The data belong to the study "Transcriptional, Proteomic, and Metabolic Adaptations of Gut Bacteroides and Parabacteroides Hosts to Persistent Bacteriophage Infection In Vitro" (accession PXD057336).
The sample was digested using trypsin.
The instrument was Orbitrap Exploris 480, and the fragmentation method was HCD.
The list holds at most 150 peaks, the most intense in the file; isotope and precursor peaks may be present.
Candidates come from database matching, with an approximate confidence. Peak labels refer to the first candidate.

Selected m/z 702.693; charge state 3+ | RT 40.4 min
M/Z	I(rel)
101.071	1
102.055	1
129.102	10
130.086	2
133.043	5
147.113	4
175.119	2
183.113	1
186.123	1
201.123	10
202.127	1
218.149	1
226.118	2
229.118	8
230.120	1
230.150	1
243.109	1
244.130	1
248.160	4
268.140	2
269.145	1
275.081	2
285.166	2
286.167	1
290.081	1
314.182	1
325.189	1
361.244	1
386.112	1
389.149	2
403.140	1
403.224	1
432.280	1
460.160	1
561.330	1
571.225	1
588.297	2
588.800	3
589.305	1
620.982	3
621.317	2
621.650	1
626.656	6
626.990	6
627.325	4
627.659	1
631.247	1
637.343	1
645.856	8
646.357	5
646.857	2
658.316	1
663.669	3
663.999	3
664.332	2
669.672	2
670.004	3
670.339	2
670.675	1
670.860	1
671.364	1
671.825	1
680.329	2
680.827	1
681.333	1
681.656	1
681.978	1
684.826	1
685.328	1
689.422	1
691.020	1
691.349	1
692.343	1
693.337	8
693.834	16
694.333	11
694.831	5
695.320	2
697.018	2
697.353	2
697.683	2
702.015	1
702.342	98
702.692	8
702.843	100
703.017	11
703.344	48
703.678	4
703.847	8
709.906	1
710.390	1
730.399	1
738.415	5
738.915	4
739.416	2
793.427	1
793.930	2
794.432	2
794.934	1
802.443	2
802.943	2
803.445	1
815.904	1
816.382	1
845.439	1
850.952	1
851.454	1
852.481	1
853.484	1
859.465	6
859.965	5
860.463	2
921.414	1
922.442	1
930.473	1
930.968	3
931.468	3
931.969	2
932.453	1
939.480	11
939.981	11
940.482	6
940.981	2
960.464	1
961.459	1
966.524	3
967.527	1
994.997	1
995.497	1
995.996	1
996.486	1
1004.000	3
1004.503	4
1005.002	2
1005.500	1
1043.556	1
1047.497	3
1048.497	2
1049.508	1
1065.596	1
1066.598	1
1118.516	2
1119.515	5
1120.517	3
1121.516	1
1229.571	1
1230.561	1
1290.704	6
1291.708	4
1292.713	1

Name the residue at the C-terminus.
K, lysine.

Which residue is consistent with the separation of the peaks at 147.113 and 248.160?
The observed gap, 101.047, agrees with the residue mass of threonine (T), 101.048.

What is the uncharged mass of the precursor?
By the relation M = (m/z − 1.00728) × 3, M is 2105.057 Da.

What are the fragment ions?
y1 at 147.113, y2 at 248.160, y3 at 361.244, y4 at 432.280, y6 at 689.422, y7 at 852.481, y8 at 966.524, y9 at 1065.596, y11 at 1290.704, y11++ at 645.856, y12++ at 709.906, y13++ at 738.415, y14++ at 802.443, y15++ at 859.465, y16++ at 939.480, y16+++ at 626.656, y17++ at 1004.000, y17+++ at 669.672, b2 at 229.118, b3 at 389.149, b5 at 631.247, y1-H2O at 129.102, y1-NH3 at 130.086, y2-H2O at 230.150, y11-NH3++ at 637.343, y14-NH3++ at 793.930, y15-NH3++ at 850.952, y16-H2O++ at 930.473, y16-NH3++ at 930.968, y17-H2O++ at 994.997, y17-NH3++ at 995.497, a2 at 201.123, p-NH3+++ at 697.018, p+++ at 702.692, int. GK at 186.123, int. PQ at 226.118, int. NQ at 243.109, int. C[Carbamidomethyl]N at 275.081, int. EC[Carbamidomethyl] at 290.081, int. QGK at 314.182, int. PQV at 325.189, int. C[Carbamidomethyl]NQ at 403.140, int. C[Carbamidomethyl]NQG at 460.160, immonium Q at 101.071, immonium E at 102.055, immonium C(cam) at 133.043, a2 M+1 at 202.127, b2 M+1 at 230.120, y16+++ M+1 at 626.990, y16+++ M+2 at 627.325, y16+++ M+3 at 627.659, y11++ M+1 at 646.357, y11++ M+2 at 646.857, y17+++ M+1 at 670.004, y17+++ M+2 at 670.339, y17+++ M+3 at 670.675, p-NH3+++ M+1 at 697.353, p-NH3+++ M+2 at 697.683, y13++ M+1 at 738.915, y13++ M+2 at 739.416, y14-NH3++ M+1 at 794.432, y14-NH3++ M+2 at 794.934, y14++ M+1 at 802.943, y14++ M+2 at 803.445, y15-NH3++ M+1 at 851.454, y7 M+1 at 853.484, y15++ M+1 at 859.965, y15++ M+2 at 860.463, y16-NH3++ M+1 at 931.468, y16-NH3++ M+2 at 931.969, y16++ M+1 at 939.981, y16++ M+2 at 940.482, y16++ M+3 at 940.981, y8 M+1 at 967.527, y17-NH3++ M+1 at 995.996, y17++ M+1 at 1004.503, y17++ M+2 at 1005.002, y17++ M+3 at 1005.500, y9 M+1 at 1066.598, y11 M+1 at 1291.708, y11 M+2 at 1292.713

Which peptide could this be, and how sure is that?
1. VEC[Carbamidomethyl]NQGKPQVNYKEAITK (almost certain, 99%)